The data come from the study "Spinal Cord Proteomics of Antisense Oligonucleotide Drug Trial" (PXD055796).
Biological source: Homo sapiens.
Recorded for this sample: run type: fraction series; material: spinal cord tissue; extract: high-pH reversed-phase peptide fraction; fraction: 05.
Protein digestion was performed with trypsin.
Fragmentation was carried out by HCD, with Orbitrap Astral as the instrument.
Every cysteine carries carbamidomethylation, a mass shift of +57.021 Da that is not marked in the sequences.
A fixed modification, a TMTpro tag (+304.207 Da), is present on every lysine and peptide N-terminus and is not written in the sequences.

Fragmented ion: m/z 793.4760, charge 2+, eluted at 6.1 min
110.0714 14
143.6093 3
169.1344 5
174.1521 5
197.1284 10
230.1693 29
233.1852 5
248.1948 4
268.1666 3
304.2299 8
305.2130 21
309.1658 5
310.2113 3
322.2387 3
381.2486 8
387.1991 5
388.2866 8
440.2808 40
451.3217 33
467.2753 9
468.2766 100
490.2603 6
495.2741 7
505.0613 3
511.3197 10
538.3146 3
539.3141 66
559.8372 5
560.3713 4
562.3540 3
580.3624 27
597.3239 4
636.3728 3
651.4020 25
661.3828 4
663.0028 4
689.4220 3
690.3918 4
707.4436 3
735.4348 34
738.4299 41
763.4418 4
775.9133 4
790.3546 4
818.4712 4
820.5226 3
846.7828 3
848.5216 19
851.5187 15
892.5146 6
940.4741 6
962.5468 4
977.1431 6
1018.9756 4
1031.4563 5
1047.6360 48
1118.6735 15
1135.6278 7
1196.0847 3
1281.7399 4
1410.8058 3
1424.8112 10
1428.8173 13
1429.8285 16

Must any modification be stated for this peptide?
No, none.

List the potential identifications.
{"YAPVISAEK": 0.99}

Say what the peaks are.
169.1344: int(PV-CO), 197.1284: int(PV), 268.1666: int(APV), 305.2130: cleaved tag, 310.2113: int(PVI), 381.2486: int(APVI), 440.2808: a(1), 451.3217: y(1), 467.2753: y(6)-NH3++, 468.2766: b(1), 511.3197: a(2), 539.3141: b(2), 559.8372: y(8)++, 562.3540: y(2)-H2O, 580.3624: y(2), 597.3239: int(PVISAE), 636.3728: b(3), 651.4020: y(3), 707.4436: a(4), 735.4348: b(4), 738.4299: y(4), 820.5226: a(5), 848.5216: b(5), 851.5187: y(5), 1047.6360: y(7), 1118.6735: y(8), 1135.6278: b(8)